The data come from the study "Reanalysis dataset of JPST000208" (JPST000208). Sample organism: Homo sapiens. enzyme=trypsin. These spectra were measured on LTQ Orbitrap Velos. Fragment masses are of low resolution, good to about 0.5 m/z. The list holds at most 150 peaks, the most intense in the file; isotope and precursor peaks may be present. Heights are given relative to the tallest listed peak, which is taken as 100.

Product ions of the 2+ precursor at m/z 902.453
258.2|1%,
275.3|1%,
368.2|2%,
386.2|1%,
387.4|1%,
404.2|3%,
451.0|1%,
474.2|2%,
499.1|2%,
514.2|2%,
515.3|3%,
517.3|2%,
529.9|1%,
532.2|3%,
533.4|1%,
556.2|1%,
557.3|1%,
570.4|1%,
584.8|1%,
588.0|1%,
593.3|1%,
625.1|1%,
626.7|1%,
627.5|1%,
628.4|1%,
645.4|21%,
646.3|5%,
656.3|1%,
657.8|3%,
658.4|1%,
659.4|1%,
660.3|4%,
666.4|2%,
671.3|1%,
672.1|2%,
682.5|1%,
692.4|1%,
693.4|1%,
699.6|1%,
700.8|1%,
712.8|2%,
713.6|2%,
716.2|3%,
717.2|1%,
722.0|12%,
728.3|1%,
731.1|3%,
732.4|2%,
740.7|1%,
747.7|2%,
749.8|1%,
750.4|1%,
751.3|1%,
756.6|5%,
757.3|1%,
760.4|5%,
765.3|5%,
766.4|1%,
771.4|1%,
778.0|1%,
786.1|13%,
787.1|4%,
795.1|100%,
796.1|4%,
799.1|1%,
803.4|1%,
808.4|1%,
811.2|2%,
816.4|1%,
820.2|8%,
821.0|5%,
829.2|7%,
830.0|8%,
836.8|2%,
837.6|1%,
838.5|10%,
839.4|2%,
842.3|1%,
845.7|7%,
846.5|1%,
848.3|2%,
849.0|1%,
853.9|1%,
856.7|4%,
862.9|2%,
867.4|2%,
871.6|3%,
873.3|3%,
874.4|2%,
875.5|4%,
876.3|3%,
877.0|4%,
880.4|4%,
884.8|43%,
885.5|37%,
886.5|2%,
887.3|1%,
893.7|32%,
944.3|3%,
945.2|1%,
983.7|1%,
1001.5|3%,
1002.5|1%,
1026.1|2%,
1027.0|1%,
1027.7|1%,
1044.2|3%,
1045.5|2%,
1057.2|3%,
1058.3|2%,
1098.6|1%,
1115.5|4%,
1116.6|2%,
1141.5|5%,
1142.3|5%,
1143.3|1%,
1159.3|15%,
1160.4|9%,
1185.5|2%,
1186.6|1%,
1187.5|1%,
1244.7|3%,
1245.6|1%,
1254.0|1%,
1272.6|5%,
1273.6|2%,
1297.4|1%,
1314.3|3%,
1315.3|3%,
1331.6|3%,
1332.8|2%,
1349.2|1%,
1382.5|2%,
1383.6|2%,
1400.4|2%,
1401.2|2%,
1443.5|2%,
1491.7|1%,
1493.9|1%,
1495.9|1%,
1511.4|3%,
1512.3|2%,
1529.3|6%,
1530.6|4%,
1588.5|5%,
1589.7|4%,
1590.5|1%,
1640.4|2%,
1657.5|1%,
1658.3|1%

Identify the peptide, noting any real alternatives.
NTPC[Carbamidomethyl]SENKLDIQEKK
Estimated confidence: confident

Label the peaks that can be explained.
* 795.1 = y13^2+
* 893.7 = parent-H2O^2+
* 645.4 = y5
* 1159.3 = b10
* 786.1 = b7-NH3 or y13-H2O^2+
* 1160.4 = b10 13C
* 646.3 = y5 13C
* 1142.3 = b10-NH3
* 1272.6 = b11
* 760.4 = y6
* 1141.5 = b10-H2O
* 1115.5 = y9
* 873.3 = y7
* 1331.6 = y11
* 1244.7 = y10
* 404.2 = y3
* 515.3 = y4-NH3
* 532.2 = y4
* 1001.5 = y8
* 514.2 = y4-H2O
* 1273.6 = b11 13C
* 672.1 = b6-NH3
* 874.4 = y7 13C
* 1116.6 = y9 13C
* 1332.8 = y11 13C
* 1002.5 = y8 13C
* 1143.3 = b10-NH3 13C
* 1245.6 = y10 13C

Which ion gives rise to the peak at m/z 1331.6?
Assignment for m/z 1331.6: y11, i.e. the last 11 residues (SENKLDIQEKK), charge 1+.

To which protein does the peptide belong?
ATP-dependent DNA/RNA helicase DHX36 (DHX36, Q9H2U1), residues 132 to 146.

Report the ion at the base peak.
m/z 795.1 is labelled y13^2+, which refers to the last 13 residues (PCSENKLDIQEKK), charge 2+.